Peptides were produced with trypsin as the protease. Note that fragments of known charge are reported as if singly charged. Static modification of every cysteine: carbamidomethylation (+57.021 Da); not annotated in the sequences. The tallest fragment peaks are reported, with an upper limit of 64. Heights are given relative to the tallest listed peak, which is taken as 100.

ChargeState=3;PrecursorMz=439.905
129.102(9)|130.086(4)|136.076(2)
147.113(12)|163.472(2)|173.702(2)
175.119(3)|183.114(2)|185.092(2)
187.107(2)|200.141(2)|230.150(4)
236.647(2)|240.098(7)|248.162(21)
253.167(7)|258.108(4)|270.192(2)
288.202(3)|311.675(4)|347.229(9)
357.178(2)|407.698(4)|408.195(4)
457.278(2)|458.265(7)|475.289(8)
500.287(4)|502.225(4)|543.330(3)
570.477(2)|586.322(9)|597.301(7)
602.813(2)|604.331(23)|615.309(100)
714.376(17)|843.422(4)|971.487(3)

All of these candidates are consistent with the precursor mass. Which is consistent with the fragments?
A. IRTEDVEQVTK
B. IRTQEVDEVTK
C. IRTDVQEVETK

A
b and y ion matches: 12 for A, 6 for B and 4 for C.

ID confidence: very high
Peak labels: 147.113: y1, 248.162: y2, 347.229: y3, 475.289: y4, 604.331: y5, 602.813: y10^2+, 270.192: b2, 500.287: b4, 615.309: b5, 714.376: b6, 843.422: b7, 971.487: b8, 129.102: y1-H2O, 130.086: y1-NH3, 230.150: y2-H2O, 457.278: y4-H2O, 458.265: y4-NH3, 586.322: y5-H2O, 253.167: b2-NH3, 597.301: b5-H2O, 240.098: EQ-H2O internal, 258.108: EQ internal, 357.178: VEQ internal, 502.225: RTED internal